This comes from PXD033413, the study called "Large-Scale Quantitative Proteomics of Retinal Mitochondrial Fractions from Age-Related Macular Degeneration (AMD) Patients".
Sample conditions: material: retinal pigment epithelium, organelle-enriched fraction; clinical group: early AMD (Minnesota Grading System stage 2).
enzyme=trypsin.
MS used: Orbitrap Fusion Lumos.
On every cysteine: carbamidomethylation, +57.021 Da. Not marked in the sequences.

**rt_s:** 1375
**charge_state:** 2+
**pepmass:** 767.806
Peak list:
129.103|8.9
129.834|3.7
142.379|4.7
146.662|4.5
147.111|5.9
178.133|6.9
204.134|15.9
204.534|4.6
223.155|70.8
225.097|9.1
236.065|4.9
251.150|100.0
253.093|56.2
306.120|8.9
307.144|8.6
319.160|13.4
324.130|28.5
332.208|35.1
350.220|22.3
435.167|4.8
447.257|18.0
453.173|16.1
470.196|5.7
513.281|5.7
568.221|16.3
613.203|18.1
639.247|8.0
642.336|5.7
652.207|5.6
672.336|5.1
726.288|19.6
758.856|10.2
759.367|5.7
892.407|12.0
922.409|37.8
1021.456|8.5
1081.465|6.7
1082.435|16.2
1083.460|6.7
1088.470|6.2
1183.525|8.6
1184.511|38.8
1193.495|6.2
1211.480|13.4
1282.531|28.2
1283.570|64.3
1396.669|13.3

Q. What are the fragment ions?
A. y1 +K 147.111, y2 +C 307.144, y4 +CT 568.221, y6 +SA 726.288, y8 +PV 922.409, y9 +C 1082.435, y10 +E 1211.480, y11 +A 1282.531, b2 +DH 253.093, b3 +A 324.130, b4 +E 453.173, b5 +C 613.203, y1-H2O 129.103, b3-H2O 306.120, b4-H2O 435.167, a2 225.097

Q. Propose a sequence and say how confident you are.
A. DHAECPVSACTCK, 99%
Apparently also in the isolation window: HLVYESDQNKDGK (2+), giving y2 204.134, b2 251.150, y3 319.160, b3 350.220, y4 447.257, b4 513.281, y10 1183.525